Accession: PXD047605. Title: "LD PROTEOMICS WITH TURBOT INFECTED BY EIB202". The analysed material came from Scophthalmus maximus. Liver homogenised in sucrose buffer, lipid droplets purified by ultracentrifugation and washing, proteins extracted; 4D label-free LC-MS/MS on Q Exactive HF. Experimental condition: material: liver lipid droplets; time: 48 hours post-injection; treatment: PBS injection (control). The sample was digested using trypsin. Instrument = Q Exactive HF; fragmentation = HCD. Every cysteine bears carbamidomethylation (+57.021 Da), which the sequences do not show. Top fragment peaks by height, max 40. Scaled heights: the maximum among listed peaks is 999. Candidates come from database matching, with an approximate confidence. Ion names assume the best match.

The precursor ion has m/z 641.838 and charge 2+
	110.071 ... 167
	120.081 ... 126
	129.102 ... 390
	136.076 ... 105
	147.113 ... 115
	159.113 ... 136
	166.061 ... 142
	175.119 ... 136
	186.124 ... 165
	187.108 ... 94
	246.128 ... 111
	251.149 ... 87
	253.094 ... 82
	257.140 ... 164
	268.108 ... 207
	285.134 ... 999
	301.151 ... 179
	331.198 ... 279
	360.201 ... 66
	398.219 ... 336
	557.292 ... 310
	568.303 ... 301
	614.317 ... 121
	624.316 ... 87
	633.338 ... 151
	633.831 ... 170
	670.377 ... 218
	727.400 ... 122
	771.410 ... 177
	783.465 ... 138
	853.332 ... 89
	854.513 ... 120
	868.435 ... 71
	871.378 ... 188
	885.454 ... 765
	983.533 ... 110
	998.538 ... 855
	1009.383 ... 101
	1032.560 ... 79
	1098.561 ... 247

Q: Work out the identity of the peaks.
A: 285.134 b2+, 998.538 y9+, 885.454 y8+, 398.219 b3+, 568.303 y10++, 771.410 y7+, 110.071 imm H, 257.140 a2+, 175.119 y1+, 159.113 internal-SV-CO, 120.081 imm F, 187.108 internal-SV, 251.149 internal-HI, 868.435 y8-NH3+, 360.201 y3+

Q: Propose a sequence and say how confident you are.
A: FHINQPSVGQR (confidence 99%)

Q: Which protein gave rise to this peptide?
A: Outer mitochondrial transmembrane helix translocase (SMAX5B_007234, A0A2U9CPX3), residues 474 to 484 (other genes whose proteins hold it: 1).

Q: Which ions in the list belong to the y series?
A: y1, y3, y7, y8, y9 and y10.